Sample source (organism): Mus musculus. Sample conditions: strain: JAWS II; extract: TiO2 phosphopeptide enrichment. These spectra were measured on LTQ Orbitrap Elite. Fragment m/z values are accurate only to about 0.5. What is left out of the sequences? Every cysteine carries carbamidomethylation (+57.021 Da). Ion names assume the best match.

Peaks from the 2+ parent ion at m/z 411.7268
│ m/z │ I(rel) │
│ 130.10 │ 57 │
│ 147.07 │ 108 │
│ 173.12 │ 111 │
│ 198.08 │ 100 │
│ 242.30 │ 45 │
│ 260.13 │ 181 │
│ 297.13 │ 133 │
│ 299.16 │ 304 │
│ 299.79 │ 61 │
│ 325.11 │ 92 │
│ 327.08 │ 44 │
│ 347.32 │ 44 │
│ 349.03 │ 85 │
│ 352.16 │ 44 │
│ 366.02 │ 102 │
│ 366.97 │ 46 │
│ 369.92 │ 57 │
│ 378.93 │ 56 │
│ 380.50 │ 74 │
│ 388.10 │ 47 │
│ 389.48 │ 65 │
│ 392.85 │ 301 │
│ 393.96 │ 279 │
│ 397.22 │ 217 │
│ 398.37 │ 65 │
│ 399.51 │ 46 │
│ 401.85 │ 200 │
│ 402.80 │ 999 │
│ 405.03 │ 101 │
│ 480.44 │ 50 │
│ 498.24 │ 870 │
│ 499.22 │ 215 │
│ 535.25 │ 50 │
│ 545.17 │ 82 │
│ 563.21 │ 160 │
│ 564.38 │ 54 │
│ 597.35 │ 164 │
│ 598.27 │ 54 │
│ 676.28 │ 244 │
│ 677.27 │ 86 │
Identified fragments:
ion	m/z
y1-NH3	130.10
y1	147.07
a2	198.08
y2-H2O	260.13
a3	297.13
y5++	299.16
b3	325.11
parent-H2O++	402.80
y4	498.24
y4 isotope	499.22
b5	545.17
y5	597.35
y5 isotope	598.27
b6	676.28
b6 isotope	677.27
Peptide: PKVGYMK
Assignment confidence: 30%
Close rivals: KPVT(ph)GIK (30%)
Observed mass: 821.439 Da